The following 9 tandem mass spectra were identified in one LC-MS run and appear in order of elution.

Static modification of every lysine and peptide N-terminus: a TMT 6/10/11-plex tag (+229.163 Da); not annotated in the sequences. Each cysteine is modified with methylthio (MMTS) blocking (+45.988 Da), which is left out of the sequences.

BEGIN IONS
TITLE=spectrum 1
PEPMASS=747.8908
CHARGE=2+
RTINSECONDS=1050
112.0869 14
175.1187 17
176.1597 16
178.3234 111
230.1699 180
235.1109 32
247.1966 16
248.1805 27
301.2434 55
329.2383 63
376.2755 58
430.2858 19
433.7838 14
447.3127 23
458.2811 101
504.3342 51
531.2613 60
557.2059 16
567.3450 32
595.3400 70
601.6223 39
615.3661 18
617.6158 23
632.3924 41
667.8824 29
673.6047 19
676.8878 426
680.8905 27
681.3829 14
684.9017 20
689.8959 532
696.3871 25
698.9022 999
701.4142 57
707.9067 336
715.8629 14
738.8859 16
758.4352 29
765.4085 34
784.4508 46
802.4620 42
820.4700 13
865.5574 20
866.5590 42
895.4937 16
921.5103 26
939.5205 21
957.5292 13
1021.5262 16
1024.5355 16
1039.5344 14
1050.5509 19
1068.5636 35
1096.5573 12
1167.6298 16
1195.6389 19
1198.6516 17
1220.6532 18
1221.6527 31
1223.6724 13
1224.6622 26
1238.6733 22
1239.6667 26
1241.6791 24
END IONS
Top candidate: VEHTS(+79.97)QGAK [almost certain]
Mods: phosphorylation on S5 | Monoisotopic mass: 1493.7645 Da
Fragment annotation: 230.1699 intact tag; 301.2434 a1; 329.2383 b1; 376.2755 y1; 430.2858 a2; 447.3127 y2; 458.2811 b2; 504.3342 y3; 567.3450 a3; 595.3400 b3; 615.3661 y4-NH3; 632.3924 y4; 696.3871 b4; 698.9022 prec-H3PO4++; 701.4142 y5-H3PO4; 738.8859 prec-H2O++; 765.4085 b5-H3PO4; 802.4620 y6-H3PO4; 939.5205 y7-H3PO4; 1021.5262 b8-H3PO4; 1068.5636 y8-H3PO4

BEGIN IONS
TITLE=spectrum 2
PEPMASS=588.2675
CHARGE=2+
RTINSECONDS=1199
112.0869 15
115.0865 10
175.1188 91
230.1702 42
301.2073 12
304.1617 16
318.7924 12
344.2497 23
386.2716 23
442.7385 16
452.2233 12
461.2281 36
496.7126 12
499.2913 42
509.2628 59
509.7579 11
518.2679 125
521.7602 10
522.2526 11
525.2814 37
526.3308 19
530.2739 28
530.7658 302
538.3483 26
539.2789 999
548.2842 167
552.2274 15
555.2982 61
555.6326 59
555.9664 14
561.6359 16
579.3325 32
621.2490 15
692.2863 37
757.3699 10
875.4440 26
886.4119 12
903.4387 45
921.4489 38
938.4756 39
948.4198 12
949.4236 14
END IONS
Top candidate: RAS(+79.97)CVER [almost certain]
Mods: phosphorylation on S3 | Monoisotopic mass: 1174.5191 Da
Fragment annotation: 112.0869 R-NH3 immonium; 175.1188 y1; 230.1702 intact tag; 304.1617 y2; 386.2716 b1; 452.2233 b6-H3PO4++; 526.3308 b3-H3PO4; 539.2789 prec-H3PO4++; 552.2274 y4; 621.2490 y5-H3PO4; 692.2863 y6-H3PO4; 903.4387 b6-H3PO4

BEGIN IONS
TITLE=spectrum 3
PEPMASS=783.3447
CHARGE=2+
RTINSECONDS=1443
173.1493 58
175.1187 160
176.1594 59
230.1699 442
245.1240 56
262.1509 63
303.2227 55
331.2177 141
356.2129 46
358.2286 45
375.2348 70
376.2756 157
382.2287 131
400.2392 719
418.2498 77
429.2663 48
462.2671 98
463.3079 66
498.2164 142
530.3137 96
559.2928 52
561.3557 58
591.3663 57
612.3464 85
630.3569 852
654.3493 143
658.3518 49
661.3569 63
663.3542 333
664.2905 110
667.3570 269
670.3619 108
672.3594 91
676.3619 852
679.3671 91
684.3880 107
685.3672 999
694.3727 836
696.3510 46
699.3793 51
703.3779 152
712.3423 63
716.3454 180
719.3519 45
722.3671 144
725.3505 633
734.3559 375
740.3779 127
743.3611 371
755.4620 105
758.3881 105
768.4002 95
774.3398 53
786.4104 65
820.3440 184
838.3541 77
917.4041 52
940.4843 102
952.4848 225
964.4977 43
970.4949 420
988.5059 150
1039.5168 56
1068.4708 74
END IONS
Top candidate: TS(+79.97)PSSS(+79.97)PASLSR [highly likely]
Mods: phosphorylation on S2 and phosphorylation on S6 | Monoisotopic mass: 1564.6738 Da
Fragment annotation: 175.1187 y1; 230.1699 intact tag; 245.1240 y2-NH3; 262.1509 y2; 303.2227 a1; 331.2177 b1; 375.2348 y3; 400.2392 b2-H3PO4; 462.2671 y4; 498.2164 b2; 612.3464 y6-H2O; 630.3569 y6; 664.2905 b4-H2O; 699.3793 y7-H3PO4; 734.3559 prec-H3PO4++; 774.3398 prec-H2O++; 786.4104 y8-H3PO4; 838.3541 b6-H3PO4; 970.4949 y10-H3PO4; 1068.4708 y10

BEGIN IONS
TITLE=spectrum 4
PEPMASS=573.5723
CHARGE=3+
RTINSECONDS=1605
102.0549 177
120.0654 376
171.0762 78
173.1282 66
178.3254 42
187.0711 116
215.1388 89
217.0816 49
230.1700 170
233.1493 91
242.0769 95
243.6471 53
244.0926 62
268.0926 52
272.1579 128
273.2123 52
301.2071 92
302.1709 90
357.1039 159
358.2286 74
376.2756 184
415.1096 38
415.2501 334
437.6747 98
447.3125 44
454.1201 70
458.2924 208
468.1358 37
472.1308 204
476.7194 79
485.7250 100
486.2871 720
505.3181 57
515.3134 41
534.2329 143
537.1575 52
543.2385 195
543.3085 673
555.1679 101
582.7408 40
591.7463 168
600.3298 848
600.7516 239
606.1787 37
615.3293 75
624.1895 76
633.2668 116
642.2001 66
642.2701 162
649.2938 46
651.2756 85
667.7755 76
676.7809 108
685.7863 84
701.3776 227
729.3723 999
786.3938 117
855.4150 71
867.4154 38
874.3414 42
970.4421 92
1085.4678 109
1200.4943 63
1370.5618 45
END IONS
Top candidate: AGGAGGEGS(+79.97)DDDTSLT [almost certain]
Mods: phosphorylation on S9 | Monoisotopic mass: 1717.6883 Da
Fragment annotation: 102.0549 y1-H2O; 120.0654 y1; 187.0711 int GE; 215.1388 y2-H2O; 217.0816 int DT; 230.1700 intact tag; 233.1493 y2; 244.0926 int GGE; 273.2123 a1; 301.2071 b1; 302.1709 y3-H2O; 358.2286 b2; 415.2501 b3; 458.2924 a4; 486.2871 b4; 515.3134 a5; 543.3085 b5; 600.3298 b6; 633.2668 y6-H2O; 701.3776 a7; 729.3723 b7; 786.3938 b8; 855.4150 b9-H3PO4; 970.4421 b10-H3PO4; 1085.4678 b11-H3PO4; 1200.4943 b12-H3PO4

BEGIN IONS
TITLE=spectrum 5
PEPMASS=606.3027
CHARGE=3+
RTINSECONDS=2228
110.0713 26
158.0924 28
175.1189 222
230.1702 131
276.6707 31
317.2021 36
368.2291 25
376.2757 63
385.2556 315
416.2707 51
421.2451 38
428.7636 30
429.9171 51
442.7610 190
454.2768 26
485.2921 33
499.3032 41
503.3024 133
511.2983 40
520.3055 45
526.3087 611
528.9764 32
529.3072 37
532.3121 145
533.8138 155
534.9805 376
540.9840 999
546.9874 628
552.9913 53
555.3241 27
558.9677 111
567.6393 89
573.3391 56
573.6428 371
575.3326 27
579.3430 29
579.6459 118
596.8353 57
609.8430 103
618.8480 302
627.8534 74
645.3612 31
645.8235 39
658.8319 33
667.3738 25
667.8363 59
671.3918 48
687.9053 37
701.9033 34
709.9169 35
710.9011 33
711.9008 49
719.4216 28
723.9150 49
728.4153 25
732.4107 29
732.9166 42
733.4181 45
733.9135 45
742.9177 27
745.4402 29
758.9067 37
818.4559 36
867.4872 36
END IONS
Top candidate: SVSPAGRIS(+79.97)TS(+79.97)PIR [highly likely]
Mods: phosphorylation on S9 and phosphorylation on S11 | Monoisotopic mass: 1815.8848 Da
Fragment annotation: 158.0924 y1-NH3; 175.1189 y1; 230.1702 intact tag; 317.2021 b1; 368.2291 y3-NH3; 385.2556 y3; 416.2707 b2; 442.7610 b7++; 454.2768 y4-H3PO4; 485.2921 b3-H2O; 499.3032 b8++; 503.3024 b3; 533.8138 b9-H3PO4++; 555.3241 y5-H3PO4; 573.6428 prec-H3PO4+++; 667.8363 b11-H3PO4++; 671.3918 b5; 728.4153 b6; 867.4872 b7-NH3

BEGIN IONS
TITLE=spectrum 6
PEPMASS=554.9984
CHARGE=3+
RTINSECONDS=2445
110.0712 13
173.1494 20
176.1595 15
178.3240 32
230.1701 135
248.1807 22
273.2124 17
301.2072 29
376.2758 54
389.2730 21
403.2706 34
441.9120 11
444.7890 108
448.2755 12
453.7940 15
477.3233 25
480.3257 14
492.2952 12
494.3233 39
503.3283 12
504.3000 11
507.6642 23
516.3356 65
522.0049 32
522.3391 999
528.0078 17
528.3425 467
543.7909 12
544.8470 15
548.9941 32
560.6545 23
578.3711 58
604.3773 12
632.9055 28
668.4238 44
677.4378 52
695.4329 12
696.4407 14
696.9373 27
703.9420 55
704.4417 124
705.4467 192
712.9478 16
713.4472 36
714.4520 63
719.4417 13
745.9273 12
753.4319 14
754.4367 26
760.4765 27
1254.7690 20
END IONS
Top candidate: AFKT(+79.97)VTTK [almost certain]
Mods: phosphorylation on T4 | Monoisotopic mass: 1661.9726 Da
Fragment annotation: 230.1701 intact tag; 273.2124 a1; 301.2072 b1; 376.2758 y1; 403.2706 b3++; 444.7890 b4-H3PO4++; 448.2755 b2; 477.3233 y2; 494.3233 b5-H3PO4++; 522.3391 prec-H3PO4+++; 544.8470 b6-H3PO4++; 548.9941 prec-H2O+++; 578.3711 y3; 632.9055 y7-H3PO4++; 677.4378 y4; 760.4765 y5-H3PO4

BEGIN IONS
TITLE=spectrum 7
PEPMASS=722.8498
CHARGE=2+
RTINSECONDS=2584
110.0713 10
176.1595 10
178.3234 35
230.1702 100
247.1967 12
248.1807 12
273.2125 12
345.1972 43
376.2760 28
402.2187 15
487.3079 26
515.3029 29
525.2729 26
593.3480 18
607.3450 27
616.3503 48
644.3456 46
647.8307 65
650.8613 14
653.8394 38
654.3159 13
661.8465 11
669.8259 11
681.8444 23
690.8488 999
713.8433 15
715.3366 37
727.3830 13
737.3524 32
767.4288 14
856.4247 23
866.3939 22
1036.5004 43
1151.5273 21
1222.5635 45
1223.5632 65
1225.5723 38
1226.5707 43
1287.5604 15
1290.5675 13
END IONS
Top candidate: DGLEM(+15.99)EKC [highly likely]
Mods: oxidation on M5 | Monoisotopic mass: 1443.6814 Da
Fragment annotation: 230.1702 intact tag; 345.1972 b1; 402.2187 b2; 487.3079 a3; 515.3029 b3; 525.2729 y2; 616.3503 a4; 644.3456 b4; 654.3159 y3; 690.8488 prec-CH4SO++; 713.8433 prec-H2O++; 727.3830 b5-CH4SO; 737.3524 y4-CH4SO; 856.4247 b6-CH4SO; 866.3939 y5-CH4SO; 1036.5004 y7-CH4SO

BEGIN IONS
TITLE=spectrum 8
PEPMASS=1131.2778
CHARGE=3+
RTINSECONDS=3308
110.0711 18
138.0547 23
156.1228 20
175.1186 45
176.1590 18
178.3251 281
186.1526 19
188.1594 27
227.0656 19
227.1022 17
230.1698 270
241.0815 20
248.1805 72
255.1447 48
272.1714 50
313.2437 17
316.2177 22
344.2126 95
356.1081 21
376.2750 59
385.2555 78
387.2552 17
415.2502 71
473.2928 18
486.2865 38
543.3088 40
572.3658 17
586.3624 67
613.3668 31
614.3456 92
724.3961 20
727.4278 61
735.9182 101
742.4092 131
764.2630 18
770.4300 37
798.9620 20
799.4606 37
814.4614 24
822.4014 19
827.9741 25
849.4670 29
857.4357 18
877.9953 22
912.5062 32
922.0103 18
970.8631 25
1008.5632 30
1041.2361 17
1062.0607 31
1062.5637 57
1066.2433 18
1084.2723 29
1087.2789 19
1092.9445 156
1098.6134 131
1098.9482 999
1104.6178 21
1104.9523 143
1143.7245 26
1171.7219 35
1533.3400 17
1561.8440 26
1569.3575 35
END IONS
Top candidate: NAAGAISKPSDS(+79.97)TGPITAKDEVELPR [almost certain]
Mods: phosphorylation on S12 | Monoisotopic mass: 3390.8005 Da
Fragment annotation: 175.1186 y1; 230.1698 intact tag; 255.1447 y2-NH3; 272.1714 y2; 316.2177 a1; 344.2126 b1; 385.2555 y3; 387.2552 a2; 415.2502 b2; 486.2865 b3; 543.3088 b4; 586.3624 b8++; 613.3668 y5; 614.3456 b5; 724.3961 y6-H2O; 727.4278 b6; 735.9182 b11++; 742.4092 y6; 770.4300 b12-H3PO4++; 798.9620 y12++; 799.4606 y12++ 13C; 814.4614 b7; 849.4670 b14-H3PO4++; 857.4357 y7; 877.9953 y14++; 912.5062 y15-H3PO4++; 1062.0607 y18-H3PO4++; 1062.5637 y18-H3PO4++ 13C; 1098.6134 prec-H3PO4+++; 1143.7245 a8; 1171.7219 b8

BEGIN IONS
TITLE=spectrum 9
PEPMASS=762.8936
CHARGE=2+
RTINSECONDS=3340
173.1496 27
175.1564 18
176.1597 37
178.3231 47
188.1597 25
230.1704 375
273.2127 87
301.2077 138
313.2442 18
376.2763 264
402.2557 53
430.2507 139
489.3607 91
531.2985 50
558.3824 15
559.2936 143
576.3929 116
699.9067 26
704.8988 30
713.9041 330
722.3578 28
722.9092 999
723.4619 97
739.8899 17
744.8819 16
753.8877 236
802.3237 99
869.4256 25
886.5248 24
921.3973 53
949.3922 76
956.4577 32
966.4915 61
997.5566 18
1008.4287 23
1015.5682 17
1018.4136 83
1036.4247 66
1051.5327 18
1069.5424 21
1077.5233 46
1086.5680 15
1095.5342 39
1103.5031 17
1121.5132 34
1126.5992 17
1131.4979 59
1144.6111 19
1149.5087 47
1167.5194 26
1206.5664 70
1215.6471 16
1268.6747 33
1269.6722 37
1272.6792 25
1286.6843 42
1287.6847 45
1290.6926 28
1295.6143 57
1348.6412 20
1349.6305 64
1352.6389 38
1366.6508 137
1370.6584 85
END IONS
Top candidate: AEEY(+79.97)FSLK [almost certain]
Mods: phosphorylation on Y4 | Monoisotopic mass: 1523.7679 Da
Fragment annotation: 230.1704 intact tag; 273.2127 a1; 301.2077 b1; 376.2763 y1; 402.2557 a2; 430.2507 b2; 489.3607 y2; 531.2985 a3; 558.3824 y3-H2O; 559.2936 b3; 576.3929 y3; 713.9041 prec-H3PO4++; 723.4619 y4; 753.8877 prec-H2O++; 802.3237 b4; 921.3973 a5; 949.3922 b5; 966.4915 y5; 1008.4287 a6; 1018.4136 b6-H2O; 1036.4247 b6; 1077.5233 y6-H2O; 1095.5342 y6; 1121.5132 a7; 1131.4979 b7-H2O; 1149.5087 b7; 1206.5664 y7-H2O

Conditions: The sample was obtained from Mus musculus. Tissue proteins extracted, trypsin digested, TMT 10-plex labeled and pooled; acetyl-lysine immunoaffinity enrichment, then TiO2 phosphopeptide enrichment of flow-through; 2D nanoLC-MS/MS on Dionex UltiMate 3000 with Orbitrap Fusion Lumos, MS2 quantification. Conditions of this sample: strain: C57BL/6J; material: quadriceps muscle; extract: TiO2 phosphopeptide enrichment (acetyl-lysine flow-through); sex: male; mixed groups: young, aged, aged + Corylin, pooled reference. The protease used was trypsin. Data acquired on Orbitrap Fusion Lumos.